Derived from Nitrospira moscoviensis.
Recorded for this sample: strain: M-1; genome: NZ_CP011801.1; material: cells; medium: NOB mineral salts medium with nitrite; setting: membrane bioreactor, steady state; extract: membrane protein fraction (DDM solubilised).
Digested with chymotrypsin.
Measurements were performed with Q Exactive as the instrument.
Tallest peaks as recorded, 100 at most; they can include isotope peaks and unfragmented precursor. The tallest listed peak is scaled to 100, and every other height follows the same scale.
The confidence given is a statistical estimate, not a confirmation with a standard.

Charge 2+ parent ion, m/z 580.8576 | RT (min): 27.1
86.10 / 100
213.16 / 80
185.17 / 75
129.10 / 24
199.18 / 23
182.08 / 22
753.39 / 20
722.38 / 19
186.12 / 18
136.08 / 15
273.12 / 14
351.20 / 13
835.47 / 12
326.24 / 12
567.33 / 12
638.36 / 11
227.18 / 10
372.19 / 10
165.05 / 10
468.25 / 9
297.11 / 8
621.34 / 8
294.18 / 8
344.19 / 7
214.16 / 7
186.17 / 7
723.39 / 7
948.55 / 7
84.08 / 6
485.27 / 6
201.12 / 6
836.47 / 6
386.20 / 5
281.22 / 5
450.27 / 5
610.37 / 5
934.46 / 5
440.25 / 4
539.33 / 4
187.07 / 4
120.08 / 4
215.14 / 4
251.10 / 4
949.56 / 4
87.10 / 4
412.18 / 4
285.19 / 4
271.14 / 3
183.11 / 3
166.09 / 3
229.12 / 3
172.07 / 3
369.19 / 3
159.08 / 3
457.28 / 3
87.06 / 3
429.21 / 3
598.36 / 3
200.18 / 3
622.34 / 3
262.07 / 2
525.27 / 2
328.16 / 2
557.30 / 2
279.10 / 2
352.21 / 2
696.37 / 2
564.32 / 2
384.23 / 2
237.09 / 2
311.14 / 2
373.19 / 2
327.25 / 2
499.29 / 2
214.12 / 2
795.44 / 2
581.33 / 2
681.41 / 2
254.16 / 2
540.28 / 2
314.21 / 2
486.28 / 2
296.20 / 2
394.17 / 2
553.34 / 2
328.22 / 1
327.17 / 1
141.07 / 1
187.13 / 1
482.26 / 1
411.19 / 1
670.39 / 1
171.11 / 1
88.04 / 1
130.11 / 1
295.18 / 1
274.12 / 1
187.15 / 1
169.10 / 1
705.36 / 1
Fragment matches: 166.09: y(1); 294.18: y(2); 351.20: y(3); 450.27: y(4); 564.32: y(5); 621.34: y(6); 722.38: y(7); 835.47: y(8); 948.55: y(9); 213.16: b(2); 326.24: b(3); 705.36: y(7)-NH3; 185.17: a(2); 141.07: internal-TG-H2O; 159.08: internal-TG; 172.07: internal-GN; 186.12: internal-GK; 187.15: internal-IT-CO; 199.18: internal-LI-CO; 214.12: internal-NV; 215.14: internal-IT; 227.18: internal-LI; 271.14: internal-GNV; 273.12: internal-TGN; 285.19: internal-VGK; 328.16: internal-GNVG; 328.22: internal-IIT; 372.19: internal-TGNV; 386.20: internal-ITGN; 84.08: imm(K-NH3); 86.10: imm(L/I); 87.06: imm(N); 120.08: imm(F); 87.10: imm(L/I)+i; 186.17: a(2)+i; 187.13: internal-GK+i; 200.18: internal-LI-CO+i; 214.16: b(2)+i; 274.12: internal-TGN+i; 295.18: y(2)+i; 327.25: b(3)+i; 352.21: y(3)+i; 373.19: internal-TGNV+i; 622.34: y(6)+i; 723.39: y(7)+i; 836.47: y(8)+i; 949.56: y(9)+i
Likeliest peptide: VLIITGNVGKF (prob. 99%)
PTMs: none | Calculated monoisotopic mass: 1159.6965 Da | Bond coverage: 9 of 10 | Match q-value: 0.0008 | Stretches of unproven order: V1-L2